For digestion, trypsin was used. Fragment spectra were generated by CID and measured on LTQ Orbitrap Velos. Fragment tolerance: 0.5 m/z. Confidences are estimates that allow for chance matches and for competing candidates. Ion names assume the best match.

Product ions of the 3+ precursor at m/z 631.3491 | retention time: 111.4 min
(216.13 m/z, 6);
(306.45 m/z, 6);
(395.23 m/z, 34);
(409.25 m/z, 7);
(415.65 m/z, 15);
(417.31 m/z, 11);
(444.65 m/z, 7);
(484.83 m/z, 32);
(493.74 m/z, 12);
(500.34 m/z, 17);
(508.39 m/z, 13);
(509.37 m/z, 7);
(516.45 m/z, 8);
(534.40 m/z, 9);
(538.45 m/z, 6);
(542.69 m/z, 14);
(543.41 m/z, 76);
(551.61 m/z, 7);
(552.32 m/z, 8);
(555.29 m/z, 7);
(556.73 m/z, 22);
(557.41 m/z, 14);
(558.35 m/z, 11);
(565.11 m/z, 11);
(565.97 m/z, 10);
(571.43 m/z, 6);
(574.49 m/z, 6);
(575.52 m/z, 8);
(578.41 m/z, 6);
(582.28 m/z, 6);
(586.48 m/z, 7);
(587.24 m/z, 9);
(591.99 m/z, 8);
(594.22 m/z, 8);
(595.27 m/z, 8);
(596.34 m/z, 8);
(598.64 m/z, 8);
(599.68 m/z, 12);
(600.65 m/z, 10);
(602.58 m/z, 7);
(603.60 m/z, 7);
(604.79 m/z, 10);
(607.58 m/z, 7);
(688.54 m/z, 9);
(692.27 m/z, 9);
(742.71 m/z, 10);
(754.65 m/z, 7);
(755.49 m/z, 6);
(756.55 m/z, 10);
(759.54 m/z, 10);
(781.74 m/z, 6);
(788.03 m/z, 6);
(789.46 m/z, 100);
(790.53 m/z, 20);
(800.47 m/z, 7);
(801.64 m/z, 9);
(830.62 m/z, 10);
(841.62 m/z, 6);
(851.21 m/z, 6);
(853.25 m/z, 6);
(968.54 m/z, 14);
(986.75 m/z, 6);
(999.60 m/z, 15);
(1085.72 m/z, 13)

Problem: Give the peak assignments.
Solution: 395.23 is y7^2, 415.65 is b9^2, 417.31 is b4, 543.41 is b12-H2O^2, 552.32 is b12^2, 557.41 is b6-H2O, 575.52 is b6, 591.99 is b13-H2O^2, 688.54 is b7, 692.27 is y6 or b15-H2O^2, 759.54 is b8, 788.03 is y16^2, 789.46 is y7, 790.53 is y7 M+1, 830.62 is b9, 1085.72 is b12-H2O

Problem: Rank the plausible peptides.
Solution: FAVVSALAASSVPSLVMSR
P(correct): 99%

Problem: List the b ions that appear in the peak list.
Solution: b4, b6, b7, b8, b9 and b12.

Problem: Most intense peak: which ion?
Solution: m/z 789.46 is identified as y7, representing the last 7 residues (PSLVMSR), charge 1+.